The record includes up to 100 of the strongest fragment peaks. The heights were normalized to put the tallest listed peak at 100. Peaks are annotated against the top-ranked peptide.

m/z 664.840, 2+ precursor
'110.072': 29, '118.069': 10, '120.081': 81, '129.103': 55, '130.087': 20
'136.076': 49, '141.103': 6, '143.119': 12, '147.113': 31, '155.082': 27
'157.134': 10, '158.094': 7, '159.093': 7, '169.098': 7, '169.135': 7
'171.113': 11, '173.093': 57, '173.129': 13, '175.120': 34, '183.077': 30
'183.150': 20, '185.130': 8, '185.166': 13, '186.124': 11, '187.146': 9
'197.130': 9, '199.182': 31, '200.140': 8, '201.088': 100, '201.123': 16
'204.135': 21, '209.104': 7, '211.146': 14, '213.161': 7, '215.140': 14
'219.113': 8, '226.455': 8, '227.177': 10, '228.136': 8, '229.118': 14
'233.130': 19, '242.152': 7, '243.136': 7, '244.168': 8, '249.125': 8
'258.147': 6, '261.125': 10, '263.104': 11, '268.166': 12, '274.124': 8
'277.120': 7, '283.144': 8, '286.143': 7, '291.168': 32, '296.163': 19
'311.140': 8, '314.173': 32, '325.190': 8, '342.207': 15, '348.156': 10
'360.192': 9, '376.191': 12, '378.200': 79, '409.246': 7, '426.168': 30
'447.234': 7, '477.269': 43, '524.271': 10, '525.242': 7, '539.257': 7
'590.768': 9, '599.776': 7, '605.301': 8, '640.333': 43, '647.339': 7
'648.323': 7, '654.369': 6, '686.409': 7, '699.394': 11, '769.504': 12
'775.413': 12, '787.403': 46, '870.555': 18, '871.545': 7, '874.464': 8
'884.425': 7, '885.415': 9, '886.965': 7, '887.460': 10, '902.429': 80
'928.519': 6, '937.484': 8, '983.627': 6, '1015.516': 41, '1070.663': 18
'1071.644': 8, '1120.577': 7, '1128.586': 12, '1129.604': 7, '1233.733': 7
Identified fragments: 201.088 [b2], 120.081 [imm. F], 902.429 [y8], 378.200 [y4], 173.093 [a2], 129.103 [y1-H2O], 136.076 [imm. Y], 787.403 [y7], 477.269 [y5], 640.333 [y6], 1015.516 [y9], 314.173 [b3], 291.168 [y3], 147.113 [y1], 199.182 [LL-CO internal], 183.077 [b2-H2O], 426.168 [DFY internal], 204.135 [y2], 130.087 [y1-NH3], 296.163 [b3-H2O], 201.123 [LD-CO internal], 229.118 [LD internal], 376.191 [LDF internal], 186.124 [y2-H2O], 263.104 [DF internal], 524.271 [b5-H2O], 157.134 [AL-CO internal], 227.177 [LL internal], 360.192 [y4-H2O], 185.130 [AL internal], 311.140 [FY internal], 283.144 [FY-CO internal], 884.425 [y8-H2O], 409.246 [b4-H2O], 539.257 [LDFY internal]
Call: EALLDFYVSSGK 0.99
Formula: C61H93N13O20
Calculated monoisotopic mass: 1327.6660 Da
Intensity explained: 62%
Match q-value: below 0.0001
Precursor neutral mass: 1327.665 Da

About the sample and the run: The protease here was trypsin. The fragmentation method was HCD.